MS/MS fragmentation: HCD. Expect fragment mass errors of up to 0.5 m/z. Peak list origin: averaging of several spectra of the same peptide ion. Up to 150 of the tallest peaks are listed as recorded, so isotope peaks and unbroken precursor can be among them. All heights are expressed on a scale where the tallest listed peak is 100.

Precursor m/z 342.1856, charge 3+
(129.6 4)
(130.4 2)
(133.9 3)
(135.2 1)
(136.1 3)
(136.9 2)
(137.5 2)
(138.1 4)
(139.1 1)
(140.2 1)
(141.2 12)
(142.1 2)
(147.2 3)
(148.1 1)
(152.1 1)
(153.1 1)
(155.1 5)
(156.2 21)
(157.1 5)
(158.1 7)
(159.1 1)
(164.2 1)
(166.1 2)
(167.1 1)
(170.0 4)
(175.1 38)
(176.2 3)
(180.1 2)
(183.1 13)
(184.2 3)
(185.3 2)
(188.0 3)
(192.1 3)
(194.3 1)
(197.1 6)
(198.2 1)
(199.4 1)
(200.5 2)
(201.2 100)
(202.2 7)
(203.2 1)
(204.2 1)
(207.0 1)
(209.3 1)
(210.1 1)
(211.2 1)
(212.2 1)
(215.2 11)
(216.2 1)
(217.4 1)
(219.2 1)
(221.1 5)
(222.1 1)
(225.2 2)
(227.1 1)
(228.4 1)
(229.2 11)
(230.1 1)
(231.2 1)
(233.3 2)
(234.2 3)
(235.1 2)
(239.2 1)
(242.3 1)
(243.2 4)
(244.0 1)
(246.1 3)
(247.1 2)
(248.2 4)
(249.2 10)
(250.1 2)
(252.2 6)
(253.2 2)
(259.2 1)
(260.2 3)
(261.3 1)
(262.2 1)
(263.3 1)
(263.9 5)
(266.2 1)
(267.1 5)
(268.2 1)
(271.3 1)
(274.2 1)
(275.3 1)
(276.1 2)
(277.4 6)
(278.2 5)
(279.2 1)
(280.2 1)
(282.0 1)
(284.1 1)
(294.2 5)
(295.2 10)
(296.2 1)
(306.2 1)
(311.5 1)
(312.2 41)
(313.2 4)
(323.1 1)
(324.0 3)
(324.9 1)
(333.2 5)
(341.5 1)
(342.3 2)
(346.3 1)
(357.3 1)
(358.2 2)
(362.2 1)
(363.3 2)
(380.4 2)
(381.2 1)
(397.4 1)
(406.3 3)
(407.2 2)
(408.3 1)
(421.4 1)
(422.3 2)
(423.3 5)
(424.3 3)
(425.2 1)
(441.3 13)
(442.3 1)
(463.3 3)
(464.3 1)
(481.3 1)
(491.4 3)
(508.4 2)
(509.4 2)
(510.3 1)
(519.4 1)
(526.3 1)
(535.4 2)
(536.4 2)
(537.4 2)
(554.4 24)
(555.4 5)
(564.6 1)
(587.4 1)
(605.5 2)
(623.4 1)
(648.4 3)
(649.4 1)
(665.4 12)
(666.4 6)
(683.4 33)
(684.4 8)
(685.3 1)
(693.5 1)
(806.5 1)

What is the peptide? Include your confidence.
IDIELEHR
Certainty: very high, 99%
Competing matches: nothing close

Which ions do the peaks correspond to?
175.1 y1; 312.2 y2; 441.3 y3; 554.4 y4; 683.4 y5; 229.2 b2; 294.2 y2-18; 295.2 y2-17; 423.3 y3-18; 665.4 y5-18; 201.2 a2; 442.3 y3 isotope; 555.4 y4 isotope; 666.4 y5-18 isotope; 684.4 y5 isotope

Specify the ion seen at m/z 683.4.
m/z 683.4 is labelled y5, which refers to the last 5 residues (ELEHR), charge 1+.

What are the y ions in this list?
y1, y2, y3, y4 and y5.

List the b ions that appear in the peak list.
b2.

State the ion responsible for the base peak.
That peak, m/z 201.2, is a2: the first 2 residues (ID), charge 1+, minus CO.